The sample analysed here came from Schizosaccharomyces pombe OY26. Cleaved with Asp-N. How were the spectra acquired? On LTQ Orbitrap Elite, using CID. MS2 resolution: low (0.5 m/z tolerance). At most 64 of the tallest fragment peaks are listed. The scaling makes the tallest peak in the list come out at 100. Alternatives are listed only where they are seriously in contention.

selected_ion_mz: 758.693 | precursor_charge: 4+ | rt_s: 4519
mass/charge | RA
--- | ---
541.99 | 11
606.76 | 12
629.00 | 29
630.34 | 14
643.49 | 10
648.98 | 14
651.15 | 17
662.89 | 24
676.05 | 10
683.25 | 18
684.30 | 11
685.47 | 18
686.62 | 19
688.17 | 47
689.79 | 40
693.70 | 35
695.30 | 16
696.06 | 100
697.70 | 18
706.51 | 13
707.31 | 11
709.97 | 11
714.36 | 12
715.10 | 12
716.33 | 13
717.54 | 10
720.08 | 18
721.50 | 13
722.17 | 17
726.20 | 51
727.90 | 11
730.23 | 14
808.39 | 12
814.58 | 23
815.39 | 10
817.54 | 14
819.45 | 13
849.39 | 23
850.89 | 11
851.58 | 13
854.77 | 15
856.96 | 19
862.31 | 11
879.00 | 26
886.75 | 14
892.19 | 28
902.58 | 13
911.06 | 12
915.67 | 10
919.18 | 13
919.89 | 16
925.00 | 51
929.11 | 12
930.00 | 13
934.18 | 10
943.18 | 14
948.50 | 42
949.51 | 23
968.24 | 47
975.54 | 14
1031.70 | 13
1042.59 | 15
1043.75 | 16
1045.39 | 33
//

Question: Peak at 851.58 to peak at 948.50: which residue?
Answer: gap=96.92; residue=proline (P); residue mass=97.05

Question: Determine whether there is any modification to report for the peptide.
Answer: None.

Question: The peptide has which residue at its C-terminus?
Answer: L/I (leucine or isoleucine).

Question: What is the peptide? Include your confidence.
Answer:
1. DELLKKKVKELTAMKKTVPFKSEVEL	secure

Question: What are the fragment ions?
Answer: [(693.70, "y18+++"), (814.58, "b14++"), (851.58, "y7+"), (854.77, "y15++ or y22+++"), (911.06, "y16++"), (948.50, "y8+"), (949.51, "y8+ 13C"), (975.54, "y17++"), (1042.59, "b18++")]

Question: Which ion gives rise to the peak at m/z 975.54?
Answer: The identity of the m/z 975.54 peak is y17++: the last 17 residues (ELTAMKKTVPFKSEVEL), charge 2+.

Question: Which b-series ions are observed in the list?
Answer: b14 and b18.

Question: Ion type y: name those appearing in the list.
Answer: y7, y8, y16, y17 and y18.